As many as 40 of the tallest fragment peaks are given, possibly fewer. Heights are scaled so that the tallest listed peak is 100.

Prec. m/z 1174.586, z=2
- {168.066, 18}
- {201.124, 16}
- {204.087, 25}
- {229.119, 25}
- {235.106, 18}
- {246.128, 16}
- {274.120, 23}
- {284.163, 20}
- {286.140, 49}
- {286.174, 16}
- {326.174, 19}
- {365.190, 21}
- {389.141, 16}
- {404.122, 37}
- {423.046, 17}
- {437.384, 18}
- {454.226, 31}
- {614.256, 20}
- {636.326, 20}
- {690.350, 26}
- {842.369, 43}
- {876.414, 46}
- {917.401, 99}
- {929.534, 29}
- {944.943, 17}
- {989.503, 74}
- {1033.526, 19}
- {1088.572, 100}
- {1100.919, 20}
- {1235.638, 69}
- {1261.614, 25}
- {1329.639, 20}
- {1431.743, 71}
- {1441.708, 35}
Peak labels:
- 917.401: y8
- 229.119: b2
- 286.140: b3
- 876.414: b8
- 989.503: b9
- 1088.572: b10
- 1235.638: b11
- 201.124: a2
- 246.128: internal C(cam)I-CO
- 274.120: internal C(cam)I
- 365.190: internal NHI
- 404.122: internal DQC(cam)
- 454.226: internal LPEN
- 614.256: internal PIDQC(cam)
- 690.350: internal PENHIV
Leading candidate: (fo)-SLGLPENHIVFPVPIDQC(cam)IDG (very low, 35%); alternatively S(fo)LGLPENHIVFPVPIDQC(cam)IDG (very low, 5%)
The site of the modification is ambiguous.
Measured neutral mass: 2347.157 Da

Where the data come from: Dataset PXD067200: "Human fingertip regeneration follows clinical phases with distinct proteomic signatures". Taxonomy: Homo sapiens. The sample: material: wound fluid; clinical group: fingertip amputation wound; treatment: silicone finger cap. Protein digestion was performed with trypsin. The measurements were made on Q Exactive HF.